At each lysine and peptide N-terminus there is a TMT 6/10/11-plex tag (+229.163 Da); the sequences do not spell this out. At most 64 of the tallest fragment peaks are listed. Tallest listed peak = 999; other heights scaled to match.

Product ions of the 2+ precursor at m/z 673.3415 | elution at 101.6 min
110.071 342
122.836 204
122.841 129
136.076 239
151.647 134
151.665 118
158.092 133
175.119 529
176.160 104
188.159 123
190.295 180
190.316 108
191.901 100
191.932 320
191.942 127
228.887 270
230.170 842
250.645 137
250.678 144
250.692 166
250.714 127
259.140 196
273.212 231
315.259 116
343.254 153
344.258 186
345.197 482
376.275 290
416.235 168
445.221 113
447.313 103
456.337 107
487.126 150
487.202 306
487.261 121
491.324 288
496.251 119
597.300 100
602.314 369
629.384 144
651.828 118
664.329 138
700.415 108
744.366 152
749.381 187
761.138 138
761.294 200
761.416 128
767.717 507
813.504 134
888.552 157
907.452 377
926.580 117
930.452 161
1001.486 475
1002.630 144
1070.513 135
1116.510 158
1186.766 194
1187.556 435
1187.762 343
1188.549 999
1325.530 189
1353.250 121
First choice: DAWFTGYTR - near certain
Modifications: only the fixed ones | Precursor mass error: +1.4 ppm | Cleavages seen: 8 of 8 | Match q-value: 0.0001 | Residues the ladder does not order: none
Ions assigned:
110.071 342 unknown
122.836 204 unknown
122.841 129 unknown
136.076 239 immonium Y
151.647 134 unknown
151.665 118 unknown
158.092 133 y(1)-NH3
175.119 529 y(1)
176.160 104 unknown
188.159 123 unknown
190.295 180 unknown
190.316 108 unknown
191.901 100 unknown
191.932 320 unknown
191.942 127 unknown
228.887 270 unknown
230.170 842 whole tag
250.645 137 unknown
250.678 144 unknown
250.692 166 unknown
250.714 127 unknown
259.140 196 y(2)-NH3
273.212 231 unknown
315.259 116 unknown
343.254 153 unknown
344.258 186 unknown
345.197 482 b(1)
376.275 290 unknown
416.235 168 b(2)
445.221 113 unknown
447.313 103 unknown
456.337 107 unknown
487.126 150 unknown
487.202 306 unknown
487.261 121 unknown
491.324 288 unknown
496.251 119 y(4)
597.300 100 y(5)
602.314 369 b(3)
629.384 144 unknown
651.828 118 unknown
664.329 138 unknown
700.415 108 unknown
744.366 152 y(6)
749.381 187 b(4)
761.138 138 unknown
761.294 200 unknown
761.416 128 unknown
767.717 507 unknown
813.504 134 unknown
888.552 157 unknown
907.452 377 b(6)
926.580 117 unknown
930.452 161 y(7)
1001.486 475 y(8)
1002.630 144 unknown
1070.513 135 b(7)
1116.510 158 unknown
1186.766 194 unknown
1187.556 435 unknown
1187.762 343 unknown
1188.549 999 unknown
1325.530 189 unknown
1353.250 121 unknown

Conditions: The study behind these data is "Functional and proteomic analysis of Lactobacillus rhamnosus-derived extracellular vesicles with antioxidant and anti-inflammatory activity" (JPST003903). The analysed material came from Lacticaseibacillus rhamnosus. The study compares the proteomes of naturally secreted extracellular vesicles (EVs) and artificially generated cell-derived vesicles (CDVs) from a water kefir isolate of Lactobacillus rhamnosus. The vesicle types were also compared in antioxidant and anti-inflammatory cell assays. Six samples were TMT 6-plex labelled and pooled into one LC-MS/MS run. The sample: strain: BS-Pro-8 (KCTC 15876BP); material: bacterial vesicles (extracellular vesicles and cell-derived vesicles, pooled); method: TMT 6-plex, nano-LC C18, Orbitrap Exploris 480; tmt channels: extracellular vesicles and cell-derived vesicles. The digesting enzyme was trypsin. The peptide ions were fragmented by HCD.